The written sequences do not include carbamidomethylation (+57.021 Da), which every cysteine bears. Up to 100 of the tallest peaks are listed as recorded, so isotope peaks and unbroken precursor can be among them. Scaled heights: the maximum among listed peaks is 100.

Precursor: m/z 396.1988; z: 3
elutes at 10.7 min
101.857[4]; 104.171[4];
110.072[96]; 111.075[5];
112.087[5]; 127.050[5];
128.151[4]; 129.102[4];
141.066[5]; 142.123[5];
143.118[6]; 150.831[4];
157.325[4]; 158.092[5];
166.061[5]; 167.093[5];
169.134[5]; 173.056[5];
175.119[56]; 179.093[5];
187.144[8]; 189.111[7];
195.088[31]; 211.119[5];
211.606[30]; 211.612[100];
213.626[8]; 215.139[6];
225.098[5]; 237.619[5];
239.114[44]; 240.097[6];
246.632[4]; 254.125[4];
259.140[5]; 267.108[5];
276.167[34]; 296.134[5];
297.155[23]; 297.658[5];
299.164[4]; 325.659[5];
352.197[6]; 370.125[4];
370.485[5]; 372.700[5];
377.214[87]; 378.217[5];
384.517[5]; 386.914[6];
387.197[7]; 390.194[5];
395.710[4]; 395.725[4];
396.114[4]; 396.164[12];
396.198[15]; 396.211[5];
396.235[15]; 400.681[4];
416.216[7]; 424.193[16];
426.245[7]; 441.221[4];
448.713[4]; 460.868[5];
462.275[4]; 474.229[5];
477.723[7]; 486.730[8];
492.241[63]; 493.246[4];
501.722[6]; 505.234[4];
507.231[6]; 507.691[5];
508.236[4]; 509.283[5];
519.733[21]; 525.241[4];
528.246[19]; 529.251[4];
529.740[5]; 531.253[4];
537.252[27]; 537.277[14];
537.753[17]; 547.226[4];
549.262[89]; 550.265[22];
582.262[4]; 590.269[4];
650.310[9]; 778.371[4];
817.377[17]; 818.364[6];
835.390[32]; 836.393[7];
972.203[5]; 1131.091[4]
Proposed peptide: ITHGQTGDTTR (confidence 99%)
PTMs: none
Chemical formula: C47H79N17O19
Monoisotopic mass: 1185.5738 Da
Explained intensity: 65%
Protein: Filaggrin-2 (FLG2, Q5D862)
Observed mass: 1185.575 Da
Peak annotations:
  110.072 imm. H
  111.075 imm. H iso1
  112.087 imm. R-17
  158.092 y1-17
  167.093 internal-HG-28
  173.056 internal-GD
  175.119 y1
  187.144 a2
  189.111 y3(2+)
  195.088 internal-HG
  211.119 internal-TH-28
  215.139 b2
  237.619 y4-18(2+)
  239.114 internal-TH
  259.140 y2-17
  276.167 y2
  296.134 internal-THG
  325.659 y6(2+)
  352.197 b3
  377.214 y3
  378.217 y3 iso1
  390.194 prec-18(3+)
  396.198 prec(3+)
  424.193 internal-THGQ
  474.229 y4-18
  477.723 y9-18(2+)
  486.730 y9(2+)
  492.241 y4
  493.246 y4 iso1
  509.283 a5
  528.246 y10-18(2+)
  531.253 y5-18
  537.252 y10(2+)
  537.277 b5
  537.753 y10(2+) iso1
  549.262 y5
  550.265 y5 iso1
  650.310 y6
  778.371 y7
  817.377 y8-18
  818.364 y8-17
  835.390 y8
  836.393 y8 iso1

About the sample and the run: Biological source: Homo sapiens. The sample: strain: U2OS; material: cells; extract: SUMO-modified peptides enriched; method: Q Exactive HF, fractionated; fraction: fraction 1. The protein sample was treated with trypsin for digestion. For these spectra the fragmentation method was HCD.